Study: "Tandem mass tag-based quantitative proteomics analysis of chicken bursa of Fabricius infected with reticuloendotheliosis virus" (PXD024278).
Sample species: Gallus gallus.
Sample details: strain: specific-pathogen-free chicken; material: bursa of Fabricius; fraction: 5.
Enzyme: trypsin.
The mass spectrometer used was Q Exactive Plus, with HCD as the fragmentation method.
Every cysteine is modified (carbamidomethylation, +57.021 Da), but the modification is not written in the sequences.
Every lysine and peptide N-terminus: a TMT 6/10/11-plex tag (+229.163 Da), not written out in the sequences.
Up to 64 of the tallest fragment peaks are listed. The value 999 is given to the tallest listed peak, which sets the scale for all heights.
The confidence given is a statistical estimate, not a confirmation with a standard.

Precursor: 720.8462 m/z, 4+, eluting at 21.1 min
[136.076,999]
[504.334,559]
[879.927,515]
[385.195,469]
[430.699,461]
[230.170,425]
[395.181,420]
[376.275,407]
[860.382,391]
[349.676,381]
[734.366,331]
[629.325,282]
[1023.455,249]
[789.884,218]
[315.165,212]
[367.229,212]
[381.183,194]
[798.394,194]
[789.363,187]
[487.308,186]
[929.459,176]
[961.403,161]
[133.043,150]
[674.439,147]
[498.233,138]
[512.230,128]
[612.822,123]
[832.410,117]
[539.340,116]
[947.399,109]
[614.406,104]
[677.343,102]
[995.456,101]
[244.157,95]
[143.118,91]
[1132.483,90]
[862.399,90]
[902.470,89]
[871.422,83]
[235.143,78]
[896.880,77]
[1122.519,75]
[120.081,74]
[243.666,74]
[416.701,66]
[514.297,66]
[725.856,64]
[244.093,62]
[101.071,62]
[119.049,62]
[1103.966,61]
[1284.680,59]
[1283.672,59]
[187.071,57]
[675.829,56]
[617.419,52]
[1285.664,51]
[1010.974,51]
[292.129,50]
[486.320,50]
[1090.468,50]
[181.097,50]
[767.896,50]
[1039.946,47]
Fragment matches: {"y1": 376.275, "y2": 504.334, "y3": 617.419, "y4": 674.439, "y10++": 677.343, "y11++": 734.366, "y12++": 798.394, "y13++": 879.927, "y14++": 929.459, "b1": 367.229, "b2": 514.297, "b3": 629.325, "b3++": 315.165, "b4++": 395.181, "b5++": 430.699, "b6": 1023.455, "b6++": 512.230, "b7": 1122.519, "b12++": 896.880, "b13++": 961.403, "b16++": 1103.966, "b17++": 1132.483, "y2-H2O": 486.320, "y2-NH3": 487.308, "y2-NH3++": 244.157, "y11-NH3++": 725.856, "y12-NH3++": 789.884, "a6": 995.456, "GE internal": 187.071, "NE internal": 244.093, "YQ internal": 292.129, "imm Q": 101.071, "imm F": 120.081, "imm C(cam)": 133.043, "imm Y": 136.076, "cleaved tag": 230.170}
Leading candidate: HFDCAYVYQNENEVGEGIQK + a sodium ion in place of a proton (+21.982 Da) (site open)
Reliability: highly likely, 90%
Protein match: aldose reductase (AKR1B1, A0A8V0YJV4) | Location: 168-187 | Precursor neutral mass: 2879.356 Da